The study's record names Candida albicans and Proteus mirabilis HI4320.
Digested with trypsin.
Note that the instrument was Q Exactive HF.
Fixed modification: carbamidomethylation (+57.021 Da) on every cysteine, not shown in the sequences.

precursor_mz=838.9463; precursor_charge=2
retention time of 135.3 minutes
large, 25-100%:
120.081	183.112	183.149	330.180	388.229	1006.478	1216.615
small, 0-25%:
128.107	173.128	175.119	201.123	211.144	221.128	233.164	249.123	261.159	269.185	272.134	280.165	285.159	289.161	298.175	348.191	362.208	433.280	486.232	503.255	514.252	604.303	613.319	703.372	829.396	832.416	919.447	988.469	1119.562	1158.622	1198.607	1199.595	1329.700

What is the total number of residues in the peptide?
15 residues in total.

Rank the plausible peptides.
VTFLPISSEVTDVNR [confident]

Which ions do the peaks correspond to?
120.081 Imm-F
173.128 a(2)
175.119 y(1)
183.112 b(2)-H2O
183.149 int(LP-CO)
201.123 b(2)
211.144 int(LP)
221.128 int(TF-CO)
233.164 int(FL-CO)
249.123 int(TF)
261.159 int(FL)
272.134 y(2)-NH3
280.165 int(PIS-H2O)
289.161 y(2)
298.175 int(PIS)
330.180 b(3)-H2O
348.191 b(3)
362.208 int(TFL)
388.229 y(3)
486.232 y(4)-NH3
503.255 y(4)
514.252 int(PISSE)
604.303 y(5)
613.319 int(PISSEV)
703.372 y(6)
832.416 y(7)
919.447 y(8)
988.469 y(9)-H2O
1006.478 y(9)
1119.562 y(10)
1198.607 y(11)-H2O
1199.595 y(11)-NH3
1216.615 y(11)
1329.700 y(12)

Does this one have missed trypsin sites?
Missed cleavages: none.

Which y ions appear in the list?
y1, y2, y3, y4, y5, y6, y7, y8, y9, y10, y11 and y12.